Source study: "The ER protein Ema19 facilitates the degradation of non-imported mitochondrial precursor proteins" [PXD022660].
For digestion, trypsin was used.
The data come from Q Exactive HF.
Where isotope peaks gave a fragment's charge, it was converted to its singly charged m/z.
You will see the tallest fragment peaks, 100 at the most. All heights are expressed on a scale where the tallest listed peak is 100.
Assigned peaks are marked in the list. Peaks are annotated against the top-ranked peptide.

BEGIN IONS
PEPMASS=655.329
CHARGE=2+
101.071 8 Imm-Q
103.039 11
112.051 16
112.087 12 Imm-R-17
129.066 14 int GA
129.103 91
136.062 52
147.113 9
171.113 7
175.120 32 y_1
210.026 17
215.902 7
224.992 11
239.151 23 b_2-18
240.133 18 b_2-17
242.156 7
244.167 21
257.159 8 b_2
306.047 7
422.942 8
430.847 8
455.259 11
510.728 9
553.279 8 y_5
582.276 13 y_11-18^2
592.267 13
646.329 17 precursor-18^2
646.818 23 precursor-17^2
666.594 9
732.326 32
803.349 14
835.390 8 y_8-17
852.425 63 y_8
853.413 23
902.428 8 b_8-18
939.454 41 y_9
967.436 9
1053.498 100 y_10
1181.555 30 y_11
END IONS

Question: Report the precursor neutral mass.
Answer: A neutral mass of 1308.643 Da follows from (m/z − 1.00728) × 2.

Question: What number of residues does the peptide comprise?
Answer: 12 residues long.

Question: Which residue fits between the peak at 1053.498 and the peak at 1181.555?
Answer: Measured gap 128.057 versus residue mass 128.059: a match to glutamine (Q).

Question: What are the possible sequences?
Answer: KQNSPTTYGASR
Match confidence: 0.99
Also possible: none

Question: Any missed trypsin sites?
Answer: 1, on the C-terminal side of K1.

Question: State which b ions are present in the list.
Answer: b2.